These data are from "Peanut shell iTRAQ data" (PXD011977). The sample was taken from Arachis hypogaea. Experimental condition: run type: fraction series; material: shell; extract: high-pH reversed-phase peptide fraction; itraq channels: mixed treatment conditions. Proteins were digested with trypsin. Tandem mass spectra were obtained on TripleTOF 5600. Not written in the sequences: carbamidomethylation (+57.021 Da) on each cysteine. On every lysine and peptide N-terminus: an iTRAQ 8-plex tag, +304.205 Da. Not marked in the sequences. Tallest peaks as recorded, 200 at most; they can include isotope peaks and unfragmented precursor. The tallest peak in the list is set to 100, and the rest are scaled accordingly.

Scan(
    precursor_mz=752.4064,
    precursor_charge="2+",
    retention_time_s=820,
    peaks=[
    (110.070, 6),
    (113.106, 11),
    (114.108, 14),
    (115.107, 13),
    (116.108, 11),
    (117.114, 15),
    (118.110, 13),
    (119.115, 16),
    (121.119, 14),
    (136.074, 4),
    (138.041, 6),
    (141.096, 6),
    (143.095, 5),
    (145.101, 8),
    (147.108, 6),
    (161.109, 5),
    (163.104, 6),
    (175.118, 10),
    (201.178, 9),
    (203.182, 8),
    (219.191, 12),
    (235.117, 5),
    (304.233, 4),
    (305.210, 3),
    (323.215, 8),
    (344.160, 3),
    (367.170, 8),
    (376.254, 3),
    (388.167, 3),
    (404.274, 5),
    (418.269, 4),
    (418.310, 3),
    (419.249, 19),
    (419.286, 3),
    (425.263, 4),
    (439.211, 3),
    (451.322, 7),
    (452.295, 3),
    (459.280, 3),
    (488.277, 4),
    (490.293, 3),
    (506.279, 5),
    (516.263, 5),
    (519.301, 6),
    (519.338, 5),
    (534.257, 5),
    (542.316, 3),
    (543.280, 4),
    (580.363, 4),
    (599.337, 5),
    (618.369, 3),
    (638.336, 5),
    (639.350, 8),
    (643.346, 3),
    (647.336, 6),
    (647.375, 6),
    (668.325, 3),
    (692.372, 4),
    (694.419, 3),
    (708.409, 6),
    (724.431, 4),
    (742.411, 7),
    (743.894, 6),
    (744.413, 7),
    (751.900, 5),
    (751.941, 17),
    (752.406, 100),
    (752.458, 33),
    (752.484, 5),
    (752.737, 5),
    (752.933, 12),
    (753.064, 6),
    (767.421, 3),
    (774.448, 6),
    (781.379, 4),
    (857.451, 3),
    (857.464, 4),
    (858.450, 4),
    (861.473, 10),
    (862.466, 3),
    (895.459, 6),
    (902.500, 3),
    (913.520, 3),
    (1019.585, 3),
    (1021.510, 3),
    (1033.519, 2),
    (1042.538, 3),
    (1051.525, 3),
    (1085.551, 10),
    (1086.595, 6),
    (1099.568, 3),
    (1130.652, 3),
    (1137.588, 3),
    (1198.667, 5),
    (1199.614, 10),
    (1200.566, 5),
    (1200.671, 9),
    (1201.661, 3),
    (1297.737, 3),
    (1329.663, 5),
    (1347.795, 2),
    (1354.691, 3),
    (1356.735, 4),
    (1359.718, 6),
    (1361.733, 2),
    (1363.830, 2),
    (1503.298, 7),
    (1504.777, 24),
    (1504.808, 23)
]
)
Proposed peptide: NSHVDIDLMR, probable
Elemental formula: C56[13C]7H106N19[15N]O20S
Share of listed intensity explained: 26%
Backbone bonds with an ion: 7 of 9
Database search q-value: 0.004
Order not fixed by the main ion series: I6-D7, L8-M9
Fragment matches:
110.070 Imm-H
113.106 reporter
114.108 reporter
115.107 reporter
116.108 reporter
117.114 reporter
118.110 reporter
119.115 reporter
121.119 reporter
175.118 y1
305.210 tag ion
419.249 b1
488.277 b2-H2O
506.279 b2
516.263 y4-H2O
534.257 y9-H2O^2
543.280 b7^2
643.346 b3
742.411 b4
743.894 p-NH3^2
857.451 b5
1085.551 b7
1329.663 b9